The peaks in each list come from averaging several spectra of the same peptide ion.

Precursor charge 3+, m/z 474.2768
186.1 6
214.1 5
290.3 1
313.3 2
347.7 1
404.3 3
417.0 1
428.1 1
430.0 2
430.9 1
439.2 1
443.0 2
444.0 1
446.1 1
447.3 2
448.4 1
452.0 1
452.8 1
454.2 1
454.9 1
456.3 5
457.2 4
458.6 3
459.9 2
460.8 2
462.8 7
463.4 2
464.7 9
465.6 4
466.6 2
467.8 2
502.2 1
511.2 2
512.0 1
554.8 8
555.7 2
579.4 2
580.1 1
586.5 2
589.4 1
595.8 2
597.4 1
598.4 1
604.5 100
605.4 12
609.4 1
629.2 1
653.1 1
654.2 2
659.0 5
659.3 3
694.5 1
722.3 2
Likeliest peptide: NVVSTLIDPVVHK
Probability correct: 99%
Formula: C64H109N17O19
Intensity explained: 54%
From protein: DNA replication licensing factor mcm3 (mcm3, P30666)
Protein positions: 83-95
Taxon: Schizosaccharomyces pombe
Order not shown by the fragments: N1-V2, S4-L6, I7-D8, P9-K13
Fragment assignments:
- a2, 186.1
- b2, 214.1
- y7++, 404.3
- y10++, 554.8
- y5, 579.4
- y11++, 604.5

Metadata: The sample is from Schizosaccharomyces pombe. The method of fragmentation was CID. MS2 resolution: low (0.5 m/z tolerance).